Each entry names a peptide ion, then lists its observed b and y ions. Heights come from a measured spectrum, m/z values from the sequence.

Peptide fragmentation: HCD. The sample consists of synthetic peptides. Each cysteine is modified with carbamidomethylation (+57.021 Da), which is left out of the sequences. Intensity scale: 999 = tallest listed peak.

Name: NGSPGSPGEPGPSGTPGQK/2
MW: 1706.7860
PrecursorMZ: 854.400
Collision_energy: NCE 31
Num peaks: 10
172.0717 129 b2
259.1037 95 b3
429.2456 367 y4
463.2405 88 y10 2+
604.7990 265 y13 2+
725.3521 455 y16 2+
771.3995 104 y8
925.4738 999 y10
1208.5906 698 y13
1449.6969 224 y16

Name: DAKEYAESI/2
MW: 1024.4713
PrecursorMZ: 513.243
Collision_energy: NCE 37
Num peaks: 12
132.1019 977 y1
187.0713 84 b2
219.1339 999 y2
315.1663 114 b3
339.6583 9 b6 2+
404.1796 15 b7 2+
444.2089 413 b4
607.2722 281 b5
678.3093 247 b6
807.3519 105 b7
839.4146 23 y7
894.3840 24 b8

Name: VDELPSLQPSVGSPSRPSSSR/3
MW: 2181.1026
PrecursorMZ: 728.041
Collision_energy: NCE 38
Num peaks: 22
175.1190 174 y1
215.1026 637 b2
262.1510 21 y2
344.1452 514 b3
349.1830 18 y3
437.2305 20 y8 2+
457.2293 35 b4
509.2572 44 y10 2+
533.2678 126 y5
558.7914 18 y11 2+
602.3074 47 y12 2+
650.8339 644 y13 2+
714.8631 142 y14 2+
771.4052 103 y15 2+
776.4009 28 y7
814.9212 163 y16 2+
863.4476 999 y17 2+
873.4537 69 y8
919.9896 26 y18 2+
960.4857 20 y9
1017.5072 31 y10
1300.6604 59 y13

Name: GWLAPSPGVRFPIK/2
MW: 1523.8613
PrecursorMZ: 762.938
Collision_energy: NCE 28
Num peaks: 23
147.1128 53 y1
244.1080 393 b2
260.1969 13 y2
357.1921 627 b3
357.2496 27 y3
428.2292 180 b4
457.2845 94 y8 2+
500.8005 21 y9 2+
525.2820 11 b5
549.3269 395 y10 2+
584.8455 275 y11 2+
612.3140 11 b6
633.3431 24 b12 2+
641.3875 98 y12 2+
660.4191 19 y5
689.8851 11 b13 2+
816.5090 10 y7
913.5618 150 y8
1000.5938 57 y9
1097.6466 999 y10
1168.6837 170 y11
1281.7678 46 y12
1378.7631 27 b13

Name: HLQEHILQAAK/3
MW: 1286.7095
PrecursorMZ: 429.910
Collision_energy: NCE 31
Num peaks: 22
147.1128 678 y1
218.1499 217 y2
251.1503 318 b2
289.1870 217 y3
322.2105 50 y6 2+
323.1588 999 b5 2+
379.2088 70 b3
379.7008 567 b6 2+
390.7400 109 y7 2+
417.2456 181 y4
436.2429 360 b7 2+
500.2722 937 b8 2+
508.2514 433 b4
530.3297 746 y5
535.7907 346 b9 2+
575.8326 218 y10 2+
643.4138 331 y6
645.3104 610 b5
758.3944 85 b6
780.4727 62 y7
871.4785 105 b7
909.5153 51 y8

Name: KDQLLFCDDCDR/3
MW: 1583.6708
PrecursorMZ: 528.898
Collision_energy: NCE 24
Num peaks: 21
175.1190 54 y1
244.1292 42 b2
283.1054 28 y4 2+
290.1459 34 y2
299.6816 49 b5 2+
340.6189 44 y5 2+
372.1878 60 b3
373.2158 45 b6 2+
420.6342 369 y6 2+
450.1765 149 y3
453.2311 32 b7 2+
485.2718 378 b4
494.1684 409 y7 2+
550.7104 66 y8 2+
565.2035 265 y4
598.3559 999 b5
680.2304 876 y5
745.4243 495 b6
840.2611 713 y6
905.4550 45 b7
987.3295 247 y7

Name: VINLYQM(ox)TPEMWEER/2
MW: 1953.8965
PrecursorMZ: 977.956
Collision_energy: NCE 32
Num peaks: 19
175.1190 133 y1
213.1598 248 b2
304.1616 175 y2
327.2027 999 b3
433.2041 142 y3
440.2867 210 b4
603.3501 38 b5
619.2834 187 y4
731.4086 41 b6
750.3239 154 y5
878.4440 36 b7
879.3665 38 y6
976.4193 746 y7
1077.4669 307 y8
1224.5023 255 y9
1352.5609 254 y10
1515.6243 230 y11
1628.7084 37 y12
1742.7512 31 y13

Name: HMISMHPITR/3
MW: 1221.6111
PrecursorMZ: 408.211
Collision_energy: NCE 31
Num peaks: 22
175.1190 121 y1
235.1150 14 b4 2+
243.6554 263 y4 2+
269.1067 293 b2
276.1666 164 y2
312.1848 92 y5 2+
369.1647 16 b6 2+
377.7051 5 y6 2+
382.1907 94 b3
389.2507 230 y3
421.2211 46 y7 2+
469.2228 135 b4
474.2331 7 b8 2+
477.7631 29 y8 2+
486.3035 999 y4
543.2833 14 y9 2+
600.2632 93 b5
623.3624 94 y5
737.3221 11 b6
754.4028 25 y6
841.4349 123 y7
954.5189 13 y8

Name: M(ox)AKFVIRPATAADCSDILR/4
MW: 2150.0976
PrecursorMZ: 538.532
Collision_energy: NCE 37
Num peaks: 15
175.1190 545 y1
219.0798 130 b2
288.2030 426 y2
347.1747 65 b3
401.2871 720 y3
494.2432 94 b4
515.7969 122 b9 2+
516.3140 692 y4
566.3208 339 b10 2+
601.8394 732 b11 2+
603.3461 999 y5
637.3579 391 b12 2+
694.8714 351 b13 2+
763.3767 258 y6
878.4036 149 y7